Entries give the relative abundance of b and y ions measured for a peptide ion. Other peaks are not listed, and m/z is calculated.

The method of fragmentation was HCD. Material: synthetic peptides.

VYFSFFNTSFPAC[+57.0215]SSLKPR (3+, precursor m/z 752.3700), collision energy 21
263.139   0.44 b2
272.172   0.02 y2
410.207   0.11 b3
497.239   0.06 b4
508.271   0.08 y9^2
581.805   0.05 y10^2
625.322   0.07 y11^2
644.308   0.05 b5
675.845   0.08 y12^2
732.867   0.22 y13^2
791.376   0.03 b6
806.401   0.47 y14^2
879.935   0.24 y15^2
923.451   0.50 y16^2
996.985   1.00 y17^2
1015.535   0.10 y9
1078.517   0.08 y18^2

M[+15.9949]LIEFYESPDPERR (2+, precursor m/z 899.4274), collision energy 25
175.119   0.14 y1
261.127   0.05 b2
331.220   0.14 y2
374.211   0.06 b3
503.253   0.05 b4
557.315   1.00 y4
648.304   0.12 y10^2
650.322   0.05 b5
712.826   0.01 y11^2
769.368   0.05 y12^2
813.385   0.06 b6
825.910   0.01 y13^2
856.427   0.12 y7
942.428   0.07 b7
985.470   0.02 y8
1029.460   0.07 b8
1148.533   0.02 y9
1241.539   0.12 b10
1295.601   0.03 y10
1424.644   0.02 y11
1467.635   0.02 b12

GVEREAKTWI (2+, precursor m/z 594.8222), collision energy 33
132.102   0.04 y1
157.097   0.06 b2
318.181   0.28 y2
385.711   0.02 b7^2
419.229   0.04 y3
436.235   0.33 b8^2
442.241   0.08 b4
452.256   0.01 y7^2
529.275   0.26 b9^2
547.324   0.02 y4
571.283   0.10 b5
618.361   0.01 y5
642.321   0.21 b6
770.416   1.00 b7
871.463   0.34 b8
903.505   0.01 y7
1032.547   0.04 y8
1057.542   0.03 b9

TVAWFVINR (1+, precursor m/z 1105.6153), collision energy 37
175.119   1.00 y1
201.123   0.61 b2
272.160   0.82 b3
289.162   0.17 y2
402.246   0.25 y3
458.240   0.64 b4
501.314   0.16 y4
605.308   0.34 b5
648.383   0.13 y5
704.377   0.14 b6
834.462   0.12 y6

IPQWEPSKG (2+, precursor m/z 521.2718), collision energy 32
204.134   0.10 y2
211.144   0.05 b2
291.166   0.05 y3
339.203   0.04 b3
388.219   0.46 y4
416.203   0.02 y7^2
464.730   1.00 y8^2
517.262   0.07 y5
525.282   0.02 b4
654.325   0.07 b5
703.341   0.29 y6
831.400   0.15 y7
838.409   0.03 b7
928.452   0.20 y8

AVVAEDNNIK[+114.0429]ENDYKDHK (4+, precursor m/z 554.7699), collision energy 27
147.113   0.05 y1
171.113   1.00 b2
270.181   0.13 b3
284.172   0.31 y2
341.218   0.02 b4
345.682   0.07 y5^2
399.199   0.04 y3
460.217   0.04 y7^2
468.569   0.01 y10^3
470.261   0.01 b5
524.738   0.06 y8^2
527.294   0.03 y4
544.597   0.02 y12^3
582.940   0.06 y13^3
625.954   0.14 y14^3
644.969   0.04 b16^3
645.807   0.34 y9^2
649.633   0.57 y15^3
682.656   0.57 y16^3
690.357   0.07 y5
699.331   0.01 b7
702.349   0.15 y10^2
759.371   0.12 y11^2
805.384   0.02 y6
813.374   0.02 b8
816.392   0.21 y12^2
873.906   0.52 y13^2
919.427   0.06 y7
938.427   0.69 y14^2
966.950   0.02 b16^2
973.946   0.50 y15^2
1048.469   0.06 y8
1290.607   0.03 y9

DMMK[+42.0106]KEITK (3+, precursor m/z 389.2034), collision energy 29
147.113   0.64 y1
247.075   0.10 b2
248.160   0.34 y2
361.245   0.14 y3
394.747   0.52 y6^2
460.268   1.00 y7^2
490.287   0.20 y4
525.788   0.08 y8^2
618.382   0.39 y5
788.488   0.23 y6
919.528   0.03 y7

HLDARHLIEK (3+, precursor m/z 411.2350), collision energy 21
147.113   0.14 y1
219.111   0.14 b4^2
366.177   0.43 b3
422.233   0.07 b7^2
433.764   1.00 y7^2
478.775   0.14 b8^2
491.277   0.07 y8^2
543.296   0.36 b9^2
547.819   0.14 y9^2